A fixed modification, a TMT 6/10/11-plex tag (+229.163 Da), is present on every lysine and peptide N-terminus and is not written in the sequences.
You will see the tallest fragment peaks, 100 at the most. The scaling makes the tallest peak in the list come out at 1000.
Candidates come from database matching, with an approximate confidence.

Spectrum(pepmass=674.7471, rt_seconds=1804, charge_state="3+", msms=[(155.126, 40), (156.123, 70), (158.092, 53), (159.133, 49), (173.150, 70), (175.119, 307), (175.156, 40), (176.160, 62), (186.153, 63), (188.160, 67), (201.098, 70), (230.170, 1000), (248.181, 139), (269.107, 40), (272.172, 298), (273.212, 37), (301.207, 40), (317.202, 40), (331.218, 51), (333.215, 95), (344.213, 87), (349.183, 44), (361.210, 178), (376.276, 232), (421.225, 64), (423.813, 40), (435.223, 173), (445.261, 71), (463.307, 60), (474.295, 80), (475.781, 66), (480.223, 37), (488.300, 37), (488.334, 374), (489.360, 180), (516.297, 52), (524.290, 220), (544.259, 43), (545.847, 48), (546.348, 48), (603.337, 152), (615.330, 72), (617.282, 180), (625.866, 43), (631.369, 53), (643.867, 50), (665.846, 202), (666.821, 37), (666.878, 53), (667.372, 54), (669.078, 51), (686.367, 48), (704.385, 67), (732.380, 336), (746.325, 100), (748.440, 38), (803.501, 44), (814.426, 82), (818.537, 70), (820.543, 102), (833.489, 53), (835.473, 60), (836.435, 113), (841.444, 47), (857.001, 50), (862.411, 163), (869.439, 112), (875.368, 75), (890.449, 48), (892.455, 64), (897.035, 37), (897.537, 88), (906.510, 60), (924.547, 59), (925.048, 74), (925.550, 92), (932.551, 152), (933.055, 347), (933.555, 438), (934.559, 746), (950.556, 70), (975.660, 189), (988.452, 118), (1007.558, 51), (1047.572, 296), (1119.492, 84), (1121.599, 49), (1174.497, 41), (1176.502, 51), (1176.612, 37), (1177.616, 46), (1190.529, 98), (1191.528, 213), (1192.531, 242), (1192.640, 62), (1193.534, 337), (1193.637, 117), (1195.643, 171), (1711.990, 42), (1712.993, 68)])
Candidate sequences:
- SKEEDELKK, strong, 90%
Mods: only the fixed ones | Chemical formula: C78[13C]16H160N16[15N]4O27 | Monoisotopic mass: 2021.2180 Da | Share of listed intensity explained: 24% | Backbone bonds with an ion: 6 of 8 | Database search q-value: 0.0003 | Precursor neutral mass: 2021.219 Da
Assignments: 376.276: y1, 423.813: y3++, 975.660: y4, 488.334: y4++, 545.847: y5++, 317.202: b1, 803.501: b3, 932.551: b4, 1047.572: b5, 524.290: b5++, 1176.612: b6, 669.078: p-NH3+++, 230.170: tag ion, 546.348: y5++ iso1, 1177.616: b6 iso1

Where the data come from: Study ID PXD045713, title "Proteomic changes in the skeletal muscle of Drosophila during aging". The sample comes from Drosophila melanogaster. The sample: run type: fraction series; strain: w1118; material: thorax (skeletal muscle), male; mixed conditions: age 1 week and 8 weeks; fraction: 11. The protease used was trypsin. Fragmentation: HCD; instrument: Orbitrap Fusion.